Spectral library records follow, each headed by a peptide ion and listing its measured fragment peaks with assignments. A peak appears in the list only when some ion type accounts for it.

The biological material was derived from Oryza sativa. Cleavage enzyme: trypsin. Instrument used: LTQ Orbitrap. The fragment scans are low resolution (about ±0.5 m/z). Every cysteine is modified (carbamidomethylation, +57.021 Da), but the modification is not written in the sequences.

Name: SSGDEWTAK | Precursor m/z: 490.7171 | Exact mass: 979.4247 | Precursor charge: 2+
m/z | height | ion
175.05 | 10 | b2
214.01 | 2 | b3-18
218.09 | 2 | y2
319.19 | 6 | y3
347.15 | 3 | b4
447.24 | 6 | y8^2+
476.09 | 3 | b5
481.71 | 100 | precursor-18^2+
505.28 | 6 | y4
662.15 | 2 | b6
749.33 | 5 | y6
806.26 | 67 | y7
807.29 | 3 | y7 iso1
816.16 | 3 | b8-18
834.22 | 2 | b8
//
Reliability: high, 99%

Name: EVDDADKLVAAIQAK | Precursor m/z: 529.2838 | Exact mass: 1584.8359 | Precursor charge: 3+
m/z | height | ion
229.00 | 2 | b2
301.14 | 16 | y6^2+
328.18 | 4 | y3-18
344.19 | 3 | b3
346.27 | 8 | y3
350.80 | 9 | y7^2+
415.08 | 26 | y12^3+
459.31 | 36 | y4
484.17 | 58 | b9-18^2+
493.16 | 18 | b9^2+
519.62 | 43 | b10-18^2+ or y10-18^2+
555.21 | 23 | b11-18^2+ or y11-18^2+
564.12 | 11 | b11^2+ or y11^2+
601.30 | 100 | y6
679.50 | 15 | y13^2+
700.33 | 10 | y7
755.21 | 15 | b7-18
868.42 | 68 | b8-18
886.29 | 12 | b8
967.45 | 30 | b9-18
985.42 | 3 | b9
//
Reliability: high, 99%

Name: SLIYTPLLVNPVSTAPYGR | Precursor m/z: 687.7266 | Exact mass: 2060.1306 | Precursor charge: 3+
m/z | height | ion
492.28 | 100 | y4
531.27 | 10 | y10^2+
563.42 | 9 | y5
578.20 | 7 | b5
675.45 | 15 | b6
742.51 | 11 | y14^2+
751.45 | 13 | y7
874.43 | 16 | y16^2+
//
Reliability: high, 99%